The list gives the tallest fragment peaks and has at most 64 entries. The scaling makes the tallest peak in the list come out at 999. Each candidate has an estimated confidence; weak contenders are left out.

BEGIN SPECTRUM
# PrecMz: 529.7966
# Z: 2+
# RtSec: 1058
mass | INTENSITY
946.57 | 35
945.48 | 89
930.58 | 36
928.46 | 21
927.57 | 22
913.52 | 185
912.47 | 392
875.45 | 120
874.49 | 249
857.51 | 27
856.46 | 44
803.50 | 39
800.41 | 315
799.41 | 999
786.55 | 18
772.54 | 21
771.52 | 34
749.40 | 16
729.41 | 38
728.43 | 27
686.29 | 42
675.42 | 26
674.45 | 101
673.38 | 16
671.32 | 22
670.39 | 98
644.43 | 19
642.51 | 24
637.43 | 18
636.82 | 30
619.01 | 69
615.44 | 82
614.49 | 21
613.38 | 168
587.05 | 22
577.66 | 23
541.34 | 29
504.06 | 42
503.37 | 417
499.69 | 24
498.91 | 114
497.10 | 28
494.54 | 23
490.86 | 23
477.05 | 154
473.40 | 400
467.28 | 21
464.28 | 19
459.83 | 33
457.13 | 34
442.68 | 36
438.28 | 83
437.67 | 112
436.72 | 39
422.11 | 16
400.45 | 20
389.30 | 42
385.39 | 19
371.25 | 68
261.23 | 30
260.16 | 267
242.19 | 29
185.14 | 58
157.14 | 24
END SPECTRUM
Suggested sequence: IAAEREEIK
Reliability: confident, 99%
Close rivals: nothing close
Mods: none | Elemental formula: C45H79N13O16 | Theoretical neutral mass: 1057.5768 Da | Precursor mass error: +1.8 ppm | Explained intensity: 66% | Bond coverage: 8 of 8 | Source protein: Paraflagellar rod protein PR5 (O81157) | Residues: 107-115 | Observed mass: 1057.579 Da | Residues the ladder does not order: none
Fragment annotation:
260.16 → y2
389.30 → y3
674.45 → y5
803.50 → y6
874.49 → y7
437.67 → y7^2
945.48 → y8
473.40 → y8^2
185.14 → b2
541.34 → b5
670.39 → b6
799.41 → b7
912.47 → b8
242.19 → y2-H2O
371.25 → y3-H2O
856.46 → y7-H2O
927.57 → y8-H2O
157.14 → a2
671.32 → b6 iso1
675.42 → y5 iso1
800.41 → b7 iso1
875.45 → y7 iso1
913.52 → b8 iso1
946.57 → y8 iso1

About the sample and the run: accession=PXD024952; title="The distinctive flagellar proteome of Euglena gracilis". The sample was sourced from Euglena gracilis. Sample conditions: strain: Z1; medium: Hutner's medium; material: flagellar fraction. Protein cleavage by trypsin. MS instrument: LTQ Orbitrap Velos | fragmentation: CID. Low-resolution MS/MS; allow 0.5 m/z on fragment masses.